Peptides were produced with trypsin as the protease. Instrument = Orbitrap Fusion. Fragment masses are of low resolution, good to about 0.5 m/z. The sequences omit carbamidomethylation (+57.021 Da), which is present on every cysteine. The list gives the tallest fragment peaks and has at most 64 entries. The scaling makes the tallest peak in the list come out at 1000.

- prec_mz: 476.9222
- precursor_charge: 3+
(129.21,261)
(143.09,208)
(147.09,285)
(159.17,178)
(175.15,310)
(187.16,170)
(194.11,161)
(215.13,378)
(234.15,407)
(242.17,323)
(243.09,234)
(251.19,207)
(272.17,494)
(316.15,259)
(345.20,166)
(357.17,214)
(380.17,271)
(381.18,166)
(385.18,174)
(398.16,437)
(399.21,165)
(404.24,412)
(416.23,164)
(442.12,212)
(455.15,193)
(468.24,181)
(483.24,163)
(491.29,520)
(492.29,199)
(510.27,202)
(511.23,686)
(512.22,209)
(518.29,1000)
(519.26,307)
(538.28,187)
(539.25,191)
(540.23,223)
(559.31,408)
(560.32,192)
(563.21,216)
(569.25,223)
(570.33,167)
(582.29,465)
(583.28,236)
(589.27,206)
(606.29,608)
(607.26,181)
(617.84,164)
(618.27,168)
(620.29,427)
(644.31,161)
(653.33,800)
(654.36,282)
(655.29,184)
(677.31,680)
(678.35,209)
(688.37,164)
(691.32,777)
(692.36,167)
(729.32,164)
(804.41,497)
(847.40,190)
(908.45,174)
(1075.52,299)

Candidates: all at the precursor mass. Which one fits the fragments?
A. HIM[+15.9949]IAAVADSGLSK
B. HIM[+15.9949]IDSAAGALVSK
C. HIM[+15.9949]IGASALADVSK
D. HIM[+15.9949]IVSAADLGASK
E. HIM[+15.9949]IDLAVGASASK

HIM[+15.9949]IAAVADSGLSK, candidate A. Matched ions (b and y): 12 for A, 7 for B, 8 for C, 7 for D and 9 for E.

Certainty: almost certain
Labelled peaks: 653.33 [b6], 511.23 [b4], 677.31 [y7], 606.29 [y6], 491.29 [y5], 582.29 [b5], 398.16 [b3], 404.24 [y4], 234.15 [y2], 147.09 [y1], 654.36 [b6 13C], 583.28 [b5 13C], 512.22 [b4 13C], 678.35 [y7 13C], 251.19 [b2], 589.27 [y6-NH3 or b12-H2O++], 492.29 [y5 13C], 847.40 [y9], 607.26 [y6 13C], 399.21 [b3 13C], 483.24 [a4]